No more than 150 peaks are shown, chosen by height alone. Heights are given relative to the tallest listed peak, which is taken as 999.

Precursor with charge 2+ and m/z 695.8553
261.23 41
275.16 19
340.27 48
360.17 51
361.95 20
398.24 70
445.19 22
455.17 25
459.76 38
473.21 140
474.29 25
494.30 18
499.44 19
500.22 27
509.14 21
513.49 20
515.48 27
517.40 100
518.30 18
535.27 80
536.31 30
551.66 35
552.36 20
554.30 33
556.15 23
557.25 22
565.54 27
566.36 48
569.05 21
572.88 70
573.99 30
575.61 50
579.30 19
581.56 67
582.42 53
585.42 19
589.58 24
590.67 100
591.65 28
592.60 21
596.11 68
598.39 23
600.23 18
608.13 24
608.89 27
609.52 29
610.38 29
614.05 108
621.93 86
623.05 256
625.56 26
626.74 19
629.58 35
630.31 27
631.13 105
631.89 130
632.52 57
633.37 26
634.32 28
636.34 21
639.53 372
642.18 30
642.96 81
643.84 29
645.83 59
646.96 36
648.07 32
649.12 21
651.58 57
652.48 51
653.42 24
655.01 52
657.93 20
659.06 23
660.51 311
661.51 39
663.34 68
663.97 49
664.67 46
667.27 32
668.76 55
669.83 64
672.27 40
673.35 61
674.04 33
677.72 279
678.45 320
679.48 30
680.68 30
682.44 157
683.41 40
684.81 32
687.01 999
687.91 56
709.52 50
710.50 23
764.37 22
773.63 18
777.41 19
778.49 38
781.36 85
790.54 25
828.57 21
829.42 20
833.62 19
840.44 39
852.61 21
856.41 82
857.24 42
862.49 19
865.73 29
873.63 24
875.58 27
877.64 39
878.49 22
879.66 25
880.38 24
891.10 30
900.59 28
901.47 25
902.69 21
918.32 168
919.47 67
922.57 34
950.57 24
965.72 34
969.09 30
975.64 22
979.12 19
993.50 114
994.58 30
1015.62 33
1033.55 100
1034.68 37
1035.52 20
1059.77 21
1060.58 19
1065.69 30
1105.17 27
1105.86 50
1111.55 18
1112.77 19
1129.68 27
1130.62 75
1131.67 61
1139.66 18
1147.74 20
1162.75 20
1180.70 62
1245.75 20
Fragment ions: y2 261.23, y3 398.24, y4 535.27, y5 682.44, y6 781.36, y7 918.32, y8 1033.55, y8 2+ 517.40, y9 2+ 590.67, y10 2+ 639.53, b4 473.21, b5 610.38, b7 856.41, b8 993.50, b9 1130.62, b10 2+ 623.05, y6-NH3 764.37, b3-H2O 340.27, precursor-H2O 2+ 687.01, b4 M+1 474.29, y4 M+1 536.31, y5 M+1 683.41, b7 M+1 857.24, y7 M+1 919.47, b8 M+1 994.58, y8 M+1 1034.68, b9 M+1 1131.67
Assignment: LPFDHVFHHNK
Estimated confidence: very strong
Modified residues: none
Chemical formula: C66H91N19O15
Theoretical neutral mass: 1389.6942 Da
Share of listed intensity explained: 40%
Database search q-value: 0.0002
Protein: NADPH-dependent oxidoreductase (nfrA, Q99WJ6)
Residues: 178-188
Organism: Staphylococcus aureus
Measured neutral mass: 1389.696 Da
Residues whose order the peaks leave open: none

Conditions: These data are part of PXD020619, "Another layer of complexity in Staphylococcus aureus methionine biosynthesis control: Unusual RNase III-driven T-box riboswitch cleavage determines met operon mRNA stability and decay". Sample species: Staphylococcus aureus subsp. aureus str. Newman. The sample: strain: Newman; material: cells; medium: chemically defined medium without methionine; treatment: methionine addition after methionine deprivation; dose: 10 mM methionine; time: 60 min after methionine addition; method: Orbitrap Elite, label-free. The enzyme used for digestion was trypsin. Fragmentation by CID. Fragment tolerance: 0.5 m/z.